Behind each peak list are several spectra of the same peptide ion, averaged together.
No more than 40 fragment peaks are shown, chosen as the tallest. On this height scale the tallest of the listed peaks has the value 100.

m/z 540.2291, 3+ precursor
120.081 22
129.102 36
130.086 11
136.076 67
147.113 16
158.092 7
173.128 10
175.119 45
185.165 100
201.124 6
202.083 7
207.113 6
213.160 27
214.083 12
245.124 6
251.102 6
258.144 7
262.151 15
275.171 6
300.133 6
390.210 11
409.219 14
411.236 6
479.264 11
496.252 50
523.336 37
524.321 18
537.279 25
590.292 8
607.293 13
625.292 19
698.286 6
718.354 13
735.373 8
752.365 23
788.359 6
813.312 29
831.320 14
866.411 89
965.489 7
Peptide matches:
1) ENNRSDDYESFSR	99%
Calculated monoisotopic mass: 1617.6655 Da
Backbone bonds with an ion: 6 of 12
Protein match: Trehalose-6-phosphate phosphatase (otsB, P31678)
Species: Escherichia coli
Order taken from the database: E1-D7
Assigned peaks: 136.076 = Y immonium, 496.252 = y4, 175.119 = y1, 813.312 = b7-H2O, 120.081 = F immonium, 625.292 = y5, 262.151 = y2, 409.219 = y3, 831.320 = b7, 158.092 = y1-NH3, 245.124 = y2-NH3, 788.359 = y6, 698.286 = b6-H2O

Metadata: The biological source of the sample is Escherichia coli. Fragmentation method: HCD.